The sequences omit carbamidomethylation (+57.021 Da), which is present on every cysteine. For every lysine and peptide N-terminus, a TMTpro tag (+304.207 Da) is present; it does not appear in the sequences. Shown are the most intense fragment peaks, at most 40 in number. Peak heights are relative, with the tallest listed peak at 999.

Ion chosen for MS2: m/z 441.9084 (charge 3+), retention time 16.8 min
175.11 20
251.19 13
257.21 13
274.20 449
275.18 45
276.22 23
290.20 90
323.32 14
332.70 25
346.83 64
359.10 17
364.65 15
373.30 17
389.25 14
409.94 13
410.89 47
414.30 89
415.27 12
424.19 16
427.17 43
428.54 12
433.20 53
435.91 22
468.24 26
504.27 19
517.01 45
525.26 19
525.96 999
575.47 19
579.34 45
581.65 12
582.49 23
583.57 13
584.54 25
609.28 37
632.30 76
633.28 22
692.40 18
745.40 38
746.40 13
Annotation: 274.20: y(2) +VR | 504.27: y(4) +DD | 632.30: y(5) +Q | 745.40: y(6) +L | 579.34: b(2) +HH | 290.20: b(2)²⁺ | 346.83: b(3)²⁺ +L | 410.89: b(4)²⁺ +Q | 468.24: b(5)²⁺ +D | 525.96: b(6)²⁺ +D | 414.30: a(1) | 633.28: y(5) M+1 | 746.40: y(6) M+1
Leading candidate: HHLQDDVR (99%)
Modified residues: only the fixed ones | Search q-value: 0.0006 | Order not shown by the fragments: H1-H2, V7-R8

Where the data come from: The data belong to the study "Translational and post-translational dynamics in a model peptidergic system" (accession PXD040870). Sample from Rattus norvegicus. Proteome and phosphoproteome of rat supraoptic nucleus (neuronal cell bodies) and neurointermediate lobe (axonal terminals) were compared between control rats and rats water-deprived for 48 hours. Samples were TMTpro 16-plex labelled, pooled and fractionated by high pH reversed-phase chromatography before LC-MS/MS. Recorded for this sample: strain: Sprague Dawley; material: supraoptic nucleus (neuronal cell bodies); group: treatments mixed within TMT plex: control and 48 h water deprivation; fraction: 13. The protein sample was treated with trypsin for digestion. Mass spectrometer Orbitrap Fusion Lumos, fragmentation CID. Fragment tolerance: 0.5 m/z.